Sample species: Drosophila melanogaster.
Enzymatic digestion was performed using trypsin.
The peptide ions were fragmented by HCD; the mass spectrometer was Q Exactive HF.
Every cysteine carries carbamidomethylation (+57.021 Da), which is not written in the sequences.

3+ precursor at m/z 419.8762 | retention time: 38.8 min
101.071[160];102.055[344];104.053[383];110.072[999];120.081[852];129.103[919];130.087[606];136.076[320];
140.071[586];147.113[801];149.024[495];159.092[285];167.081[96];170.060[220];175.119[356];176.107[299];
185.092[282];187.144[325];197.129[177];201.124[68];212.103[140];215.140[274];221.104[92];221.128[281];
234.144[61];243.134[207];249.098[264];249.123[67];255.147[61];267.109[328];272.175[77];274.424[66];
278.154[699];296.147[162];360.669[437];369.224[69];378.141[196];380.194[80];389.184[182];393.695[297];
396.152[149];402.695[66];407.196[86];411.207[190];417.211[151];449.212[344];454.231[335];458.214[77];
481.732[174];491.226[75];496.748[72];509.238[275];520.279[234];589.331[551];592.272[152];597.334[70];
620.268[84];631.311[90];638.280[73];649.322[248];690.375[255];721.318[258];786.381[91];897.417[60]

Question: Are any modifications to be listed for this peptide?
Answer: Negative.

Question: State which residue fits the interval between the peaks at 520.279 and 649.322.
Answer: Taking the difference yields 129.043, in agreement with glutamate (E), residue mass 129.043.

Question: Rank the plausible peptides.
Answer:
- QTIEHEIEMK [99%]

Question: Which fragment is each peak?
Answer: 101.071 = a1, 102.055 = immonium E, 104.053 = immonium M, 110.072 = immonium H, 129.103 = y1-H2O, 130.087 = y1-NH3, 147.113 = y1, 187.144 = int. TI-CO, 197.129 = int. TI-H2O, 212.103 = b2-H2O, 215.140 = int. TI, 243.134 = int. IE, 249.098 = int. EH-H2O, 267.109 = int. EH, 278.154 = y2, 296.147 = b5-H2O 2+, 360.669 = b6-H2O 2+, 378.141 = int. EHE-H2O, 380.194 = int. IEH, 389.184 = y3-H2O, 393.695 = y6 2+, 396.152 = int. EHE, 407.196 = y3, 417.211 = b7-H2O 2+, 449.212 = y7-H2O 2+, 454.231 = b4-H2O, 458.214 = y7 2+, 481.732 = b8-H2O 2+, 509.238 = int. IEHE, 520.279 = y4, 592.272 = b5-NH3, 631.311 = y5-H2O, 649.322 = y5, 721.318 = b6-NH3, 786.381 = y6, 897.417 = y7-H2O

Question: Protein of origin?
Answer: ATPase family AAA domain-containing protein 3A homolog (bor, Q9VEX6), residues 178 to 187.

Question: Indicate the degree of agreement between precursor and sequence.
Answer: The calculated m/z comes out at 419.8763, for an error of -0.3 ppm.

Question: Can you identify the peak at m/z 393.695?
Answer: What appears at m/z 393.695 is y6 2+, namely the last 6 residues (HEIEMK), charge 2+.